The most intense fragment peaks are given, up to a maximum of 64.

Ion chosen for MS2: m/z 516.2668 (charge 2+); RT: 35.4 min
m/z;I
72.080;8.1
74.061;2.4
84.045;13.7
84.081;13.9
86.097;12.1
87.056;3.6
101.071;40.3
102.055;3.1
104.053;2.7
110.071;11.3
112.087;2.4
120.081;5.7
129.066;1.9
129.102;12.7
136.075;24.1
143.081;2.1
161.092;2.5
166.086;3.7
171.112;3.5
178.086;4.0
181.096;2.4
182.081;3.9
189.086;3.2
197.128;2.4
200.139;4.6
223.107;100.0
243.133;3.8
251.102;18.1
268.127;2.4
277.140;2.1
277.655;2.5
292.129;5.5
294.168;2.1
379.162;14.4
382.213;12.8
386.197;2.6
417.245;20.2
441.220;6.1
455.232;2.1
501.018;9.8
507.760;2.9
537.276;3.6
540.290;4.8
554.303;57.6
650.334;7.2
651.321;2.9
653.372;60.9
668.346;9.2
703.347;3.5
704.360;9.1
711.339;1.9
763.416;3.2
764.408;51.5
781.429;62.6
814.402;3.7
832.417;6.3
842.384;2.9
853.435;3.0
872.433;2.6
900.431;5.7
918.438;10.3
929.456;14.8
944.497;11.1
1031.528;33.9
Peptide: SYQVHREI
Reliability: confident
Competing matches: none
Mods: none; Calculated monoisotopic mass: 1030.5196 Da; Precursor error: -0.5 ppm; Matched intensity: 77%; Bonds covered: 7 of 7; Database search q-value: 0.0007; Protein: Catenin delta-1 (CTNND1, O60716); Protein positions: 587-594; Protein's organism: Homo sapiens
Identified fragments:
ion	m/z
y3	417.245
y4	554.303
y4(2+)	277.655
y5	653.372
y6	781.429
y7	944.497
b2	251.102
b3	379.162
b6(2+)	386.197
b7	900.431
y2-H2O	243.133
y4-NH3	537.276
y6-H2O	763.416
y6-NH3	764.408
y6-H2O(2+)	382.213
a2	223.107
a7	872.433
p	1031.528
int. YQ	292.129
int. HR	294.168
immonium V	72.080
immonium E-H2O	84.045
immonium L/I	86.097
immonium Q	101.071
immonium E	102.055
immonium H	110.071
immonium R-NH3	112.087
immonium Y	136.075

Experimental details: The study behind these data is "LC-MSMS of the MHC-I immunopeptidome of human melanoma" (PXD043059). Sample from Homo sapiens. Experimental condition: extract: MHC class I immunoprecipitated peptides. Which protease was used? None; the peptides were measured undigested. Analysis was carried out on orbitrap.